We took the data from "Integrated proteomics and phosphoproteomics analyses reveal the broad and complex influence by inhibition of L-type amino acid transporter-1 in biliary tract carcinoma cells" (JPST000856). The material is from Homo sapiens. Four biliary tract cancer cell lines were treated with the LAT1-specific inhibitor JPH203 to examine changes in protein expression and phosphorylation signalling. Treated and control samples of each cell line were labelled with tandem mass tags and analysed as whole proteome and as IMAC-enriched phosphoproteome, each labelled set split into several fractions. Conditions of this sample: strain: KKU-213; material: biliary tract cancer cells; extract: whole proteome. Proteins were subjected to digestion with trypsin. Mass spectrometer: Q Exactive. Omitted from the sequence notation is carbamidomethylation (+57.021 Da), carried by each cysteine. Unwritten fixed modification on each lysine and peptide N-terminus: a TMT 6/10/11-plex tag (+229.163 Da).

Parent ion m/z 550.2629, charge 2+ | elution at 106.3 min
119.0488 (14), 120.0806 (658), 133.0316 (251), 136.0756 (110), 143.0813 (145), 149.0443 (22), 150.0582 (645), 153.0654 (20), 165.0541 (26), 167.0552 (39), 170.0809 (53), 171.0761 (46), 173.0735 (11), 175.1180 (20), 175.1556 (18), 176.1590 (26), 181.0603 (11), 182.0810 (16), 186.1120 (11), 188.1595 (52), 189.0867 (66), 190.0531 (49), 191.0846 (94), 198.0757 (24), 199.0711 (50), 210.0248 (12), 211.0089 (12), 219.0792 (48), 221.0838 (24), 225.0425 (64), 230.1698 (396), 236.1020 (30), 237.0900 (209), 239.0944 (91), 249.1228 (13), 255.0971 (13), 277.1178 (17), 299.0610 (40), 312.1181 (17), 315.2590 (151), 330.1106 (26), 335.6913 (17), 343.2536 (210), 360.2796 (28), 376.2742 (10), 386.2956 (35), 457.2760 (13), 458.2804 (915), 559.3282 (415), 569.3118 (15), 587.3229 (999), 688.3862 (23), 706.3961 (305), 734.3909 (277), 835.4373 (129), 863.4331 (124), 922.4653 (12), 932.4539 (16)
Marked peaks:
mz,ion
120.0806,Imm-F
150.0582,y1
219.0792,y2-H2O
230.1698,intact tag
237.0900,y2
249.1228,EF-CO internal
277.1178,EF internal
315.2590,a1
343.2536,b1
458.2804,b2
559.3282,a3
569.3118,b3-H2O
587.3229,b3
706.3961,a4
734.3909,b4
835.4373,a5
863.4331,b5
932.4539,b6-H2O
Matches:
- IDEFESM (almost certain, 98%)
Theoretical neutral mass: 1098.5106 Da
Bond coverage: 6 of 6
Measured neutral mass: 1098.511 Da